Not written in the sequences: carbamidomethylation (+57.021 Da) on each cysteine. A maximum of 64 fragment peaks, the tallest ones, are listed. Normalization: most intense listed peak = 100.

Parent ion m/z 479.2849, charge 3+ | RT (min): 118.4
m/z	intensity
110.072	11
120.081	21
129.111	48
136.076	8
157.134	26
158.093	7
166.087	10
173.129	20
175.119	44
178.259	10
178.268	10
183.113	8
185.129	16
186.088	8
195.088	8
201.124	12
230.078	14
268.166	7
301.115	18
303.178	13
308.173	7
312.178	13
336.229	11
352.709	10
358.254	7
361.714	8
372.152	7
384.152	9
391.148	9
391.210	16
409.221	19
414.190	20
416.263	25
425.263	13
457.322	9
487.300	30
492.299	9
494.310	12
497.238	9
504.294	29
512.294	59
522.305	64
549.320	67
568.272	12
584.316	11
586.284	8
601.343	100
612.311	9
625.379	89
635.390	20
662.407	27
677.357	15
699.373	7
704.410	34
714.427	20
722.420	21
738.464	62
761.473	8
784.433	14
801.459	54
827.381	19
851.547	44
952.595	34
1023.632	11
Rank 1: HGLTIISINALQR 99%
Modifications: none; Elemental formula: C63H110N20O18; Calculated monoisotopic mass: 1434.8307 Da; Precursor mass error: +1.5 ppm; Share of listed intensity explained: 48%; Backbone bonds with an ion: 11 of 12; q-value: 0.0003; Protein match: Sugar epimerase protein (RHE_PE00448, Q2JZY3); Location: 60-72; Taxon: Rhizobium etli; Stretches of unproven order: H1-G2
Labelled peaks:
110.072	Imm-H
157.134	internal AL-CO
158.093	y1-NH3
173.129	internal IS-CO
175.119	y1
183.113	internal IS-H2O
185.129	internal AL
186.088	internal NA
195.088	b2
201.124	internal IS
303.178	y2
308.173	b3
352.709	b7-H2O 2+
361.714	b7 2+
391.210	b4-H2O
409.221	b4
416.263	y3
487.300	y4
494.310	a5
504.294	b5-H2O
522.305	b5
584.316	y5-NH3
601.343	y5
635.390	b6
704.410	b7-H2O
714.427	y6
722.420	b7
784.433	y7-NH3
801.459	y7

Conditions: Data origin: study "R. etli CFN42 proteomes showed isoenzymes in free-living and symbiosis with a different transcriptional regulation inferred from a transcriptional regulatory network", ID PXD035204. Source organism: Rhizobium etli CFN 42. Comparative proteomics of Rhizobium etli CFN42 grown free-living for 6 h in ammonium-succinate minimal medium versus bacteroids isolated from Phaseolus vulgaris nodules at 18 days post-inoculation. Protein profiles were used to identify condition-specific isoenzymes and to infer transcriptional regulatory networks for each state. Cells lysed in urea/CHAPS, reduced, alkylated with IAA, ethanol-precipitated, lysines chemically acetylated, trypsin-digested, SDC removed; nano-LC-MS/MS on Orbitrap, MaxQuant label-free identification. The sample: strain: CFN42; material: free-living cells; setting: free-living culture; time: 6 h growth; medium: minimal medium with ammonium chloride and succinate. Peptides were produced with trypsin as the protease. Instrument and fragmentation method: LTQ, HCD.